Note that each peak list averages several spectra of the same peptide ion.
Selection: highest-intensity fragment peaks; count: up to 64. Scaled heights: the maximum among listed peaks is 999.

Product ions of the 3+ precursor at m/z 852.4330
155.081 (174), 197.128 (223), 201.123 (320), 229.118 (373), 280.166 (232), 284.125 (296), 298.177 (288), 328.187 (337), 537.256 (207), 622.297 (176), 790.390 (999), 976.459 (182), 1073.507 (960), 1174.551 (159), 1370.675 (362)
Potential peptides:
  DIVMTQSPLSLPVTPGEPASISC[+57.0215]R	probable
Modified residues: carbamidomethylation on C23
Bond coverage: 8 of 23
Residues whose order the peaks leave open: D1-I2, M4-L11, P12-V13, G16-E17, P18-A19, S20-R24
Identified fragments:
155.081: int PG
197.128: int PV
201.123: a2
229.118: b2
280.166: int SPL-18
284.125: int PGE
298.177: int SPL
328.187: b3
537.256: y10^2+
622.297: y5
790.390: y7
976.459: y9
1073.507: y10
1174.551: y11
1370.675: y13

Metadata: The sample analysed here came from Homo sapiens. The technique used to fragment the peptides was HCD.